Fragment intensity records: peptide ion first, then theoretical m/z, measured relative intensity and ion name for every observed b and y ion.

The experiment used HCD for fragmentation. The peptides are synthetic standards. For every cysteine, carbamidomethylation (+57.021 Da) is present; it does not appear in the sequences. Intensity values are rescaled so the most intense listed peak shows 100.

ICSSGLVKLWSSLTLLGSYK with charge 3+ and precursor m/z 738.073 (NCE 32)
  147.113;11 y1
  199.108;4 y3++
  274.122;64 b2
  284.160;1 y5++
  310.176;11 y2
  361.154;8 b3
  391.226;1 y7++
  397.208;10 y3
  423.231;2 b8++
  454.230;35 y4
  479.773;1 b9++
  505.208;9 b5
  567.314;33 y5
  572.813;2 b10++
  616.329;1 b11++
  618.292;5 b6
  659.845;2 b12++
  680.398;22 y6
  716.387;1 b13++
  717.360;8 b7
  748.430;18 y13++
  766.911;2 b14++
  781.445;41 y7
  797.964;11 y14++
  845.455;11 b8
  854.506;4 y15++
  883.017;13 y16++
  894.529;15 y8
  926.533;22 y17++
  958.539;13 b9
  970.049;100 y18++
  981.562;26 y9
  1050.064;46 y19++
  1068.594;47 y10
  1144.618;3 b10
  1254.673;44 y11
  1367.757;25 y12
  1495.852;11 y13
  1594.920;3 y14

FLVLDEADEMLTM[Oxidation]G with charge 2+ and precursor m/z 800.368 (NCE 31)
  223.075;79 y2
  261.160;100 b2
  324.122;83 y3
  360.228;50 b3
  437.206;13 y4
  568.247;5 y5
  588.339;6 b5
  717.382;8 b6
  788.419;5 b7
  903.446;11 b8
  1032.488;22 b9
  1163.529;10 b10

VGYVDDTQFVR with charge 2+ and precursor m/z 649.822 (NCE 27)
  157.097;5 b2
  175.119;9 y1
  274.187;3 y2
  320.160;37 b3
  419.229;4 b4
  421.256;6 y3
  490.246;3 y8++
  534.256;3 b5
  549.314;6 y4
  571.777;8 y9++
  600.288;2 y10++
  650.362;39 y5
  765.389;22 y6
  880.416;100 y7
  979.484;54 y8
  1124.526;1 b10
  1142.548;8 y9
  1199.569;25 y10

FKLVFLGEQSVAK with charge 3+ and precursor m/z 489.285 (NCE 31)
  147.113;17 y1
  218.150;20 y2
  276.171;8 b2
  317.218;19 y3
  389.255;7 b3
  404.250;20 y4
  488.323;17 b4
  532.309;20 y5
  635.392;30 b5
  659.890;4 y12++
  661.352;16 y6
  718.373;100 y7
  748.476;3 b6
  805.497;4 b7
  831.457;14 y8

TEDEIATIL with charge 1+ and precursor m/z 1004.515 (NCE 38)
  231.098;58 b2
  346.124;100 b3
  475.167;59 b4
  588.251;17 b5

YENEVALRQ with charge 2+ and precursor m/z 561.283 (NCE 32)
  147.076;6 y1
  293.113;47 b2
  293.687;1 y5++
  303.178;17 y2
  407.156;15 b3
  415.230;1 y7++
  416.262;22 y3
  487.299;85 y4
  488.248;1 b8++
  536.199;11 b4
  586.367;62 y5
  635.267;1 b5
  706.304;1 b6
  715.410;26 y6
  819.388;1 b7
  829.453;100 y7
  958.495;21 y8
  975.489;3 b8

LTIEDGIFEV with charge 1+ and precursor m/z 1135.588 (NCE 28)
  215.139;21 b2
  247.129;3 y2
  328.223;5 b3
  394.197;22 y3
  457.266;22 b4
  572.293;30 b5
  629.314;100 b6
  742.398;60 b7
  808.372;10 y7
  889.467;18 b8
  921.456;4 y8
  1018.509;16 b9

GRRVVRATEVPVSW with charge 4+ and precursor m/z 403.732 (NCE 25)
  205.097;29 y1
  292.129;26 y2
  299.523;1 b8+++
  342.537;8 b9+++
  370.231;1 b3
  375.560;37 b10+++
  407.911;100 b11+++
  440.933;28 b12+++
  469.944;21 b13+++
  488.250;1 y4
  513.302;12 b9++
  522.777;1 y9++
  562.836;67 b10++
  611.362;1 b11++
  660.897;20 b12++

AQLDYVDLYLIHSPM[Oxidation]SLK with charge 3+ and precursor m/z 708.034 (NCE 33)
  147.113;7 y1
  200.103;100 b2
  260.197;3 y2
  296.162;3 y5++
  313.187;8 b3
  347.229;5 y3
  408.208;6 y7++
  428.214;3 b4
  464.750;1 y8++
  494.264;1 y4
  521.292;4 y9++
  591.317;25 y5
  602.823;6 y10++
  659.365;7 y11++
  678.349;31 y6
  716.879;8 y12++
  766.413;8 y13++
  815.408;39 y7
  847.945;7 y14++
  905.458;10 y15++
  928.492;22 y8
  962.000;9 y16++
  1041.576;17 y9
  1204.639;15 y10
  1317.724;3 y11
  1432.750;8 y12